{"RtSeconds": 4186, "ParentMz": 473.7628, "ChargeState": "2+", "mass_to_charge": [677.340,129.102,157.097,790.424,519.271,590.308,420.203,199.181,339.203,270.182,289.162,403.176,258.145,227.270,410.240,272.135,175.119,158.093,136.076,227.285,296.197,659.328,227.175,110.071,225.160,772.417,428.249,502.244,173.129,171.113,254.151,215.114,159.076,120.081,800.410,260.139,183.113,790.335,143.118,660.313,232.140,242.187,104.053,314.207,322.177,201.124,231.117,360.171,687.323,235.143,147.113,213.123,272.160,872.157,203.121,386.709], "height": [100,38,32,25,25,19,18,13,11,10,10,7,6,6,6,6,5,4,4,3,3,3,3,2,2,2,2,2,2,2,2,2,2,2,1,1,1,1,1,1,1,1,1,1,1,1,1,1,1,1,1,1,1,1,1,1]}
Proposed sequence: (carb)-LISAVMGGR
How sure: 0.85
Elemental formula: C39H71N13O12S; Calculated monoisotopic mass: 945.5066 Da; Precursor error: +4.7 ppm; Intensity explained: 87%; Backbone bonds with an ion: 8 of 8; Neutral mass: 945.511 Da; Stretches of unproven order: none
Interpreted peaks: immonium M at 104.053, a_1 at 129.102, int. AV-CO at 143.118, b_1 at 157.097, y_1-NH3 at 158.093, int. SA at 159.076, int. AV at 171.113, int. IS-CO at 173.129, y_1 at 175.119, int. IS-H2O at 183.113, int. IS at 201.124, int. VM-CO at 203.121, y_2-NH3 at 215.114, int. VM at 231.117, y_2 at 232.140, a_2 at 242.187, int. ISA-H2O at 254.151, int. SAV at 258.145, y_5++ at 260.139, b_2 at 270.182, y_3-NH3 at 272.135, int. ISA at 272.160, y_3 at 289.162, b_3-H2O at 339.203, y_8-H2O++ at 386.709, y_4-NH3 at 403.176, b_4-H2O at 410.240, y_4 at 420.203, b_4 at 428.249, y_5-NH3 at 502.244, y_5 at 519.271, y_6 at 590.308, y_7-H2O at 659.328, y_7-NH3 at 660.313, y_7 at 677.340, y_8 at 790.424

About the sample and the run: Protein cleavage by trypsin. Method used for fragmentation: HCD.